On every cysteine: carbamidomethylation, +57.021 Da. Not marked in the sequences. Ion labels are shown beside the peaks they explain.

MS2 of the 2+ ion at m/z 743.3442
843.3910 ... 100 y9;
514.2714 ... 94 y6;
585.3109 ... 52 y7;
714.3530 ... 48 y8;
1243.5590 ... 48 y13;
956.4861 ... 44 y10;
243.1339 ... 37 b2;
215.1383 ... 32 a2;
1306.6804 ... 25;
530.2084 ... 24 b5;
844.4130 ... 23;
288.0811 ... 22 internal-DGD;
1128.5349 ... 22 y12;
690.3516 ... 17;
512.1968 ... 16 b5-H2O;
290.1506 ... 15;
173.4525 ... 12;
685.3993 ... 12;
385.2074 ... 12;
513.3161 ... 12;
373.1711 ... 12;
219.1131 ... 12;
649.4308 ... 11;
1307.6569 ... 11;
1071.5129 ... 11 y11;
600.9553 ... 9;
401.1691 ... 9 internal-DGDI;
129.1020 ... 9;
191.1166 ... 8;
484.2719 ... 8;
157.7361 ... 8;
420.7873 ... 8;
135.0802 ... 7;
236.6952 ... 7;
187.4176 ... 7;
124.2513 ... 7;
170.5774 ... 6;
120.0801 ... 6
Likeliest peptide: LEDGDIEEAPGAGGR (confidence 0.99)
Modifications: none
Formula: C60H96N18O26
Monoisotopic mass: 1484.6743 Da
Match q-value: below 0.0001
Protein match: FH1/FH2 domain-containing protein 1 (FHOD1, Q9Y613)
Protein positions: 336-350
Organism: Homo sapiens
Measured neutral mass: 1484.674 Da

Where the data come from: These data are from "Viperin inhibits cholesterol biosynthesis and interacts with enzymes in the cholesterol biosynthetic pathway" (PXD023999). The specimen is from Homo sapiens. Conditions of this sample: strain: HEK293T; material: cells; genotype: 3x-FLAG empty vector; treatment: anti-FLAG pull-down; extract: anti-FLAG immunoprecipitation. Proteins were subjected to digestion with trypsin. The measurements used Orbitrap Fusion as the mass spectrometer and HCD for fragmentation.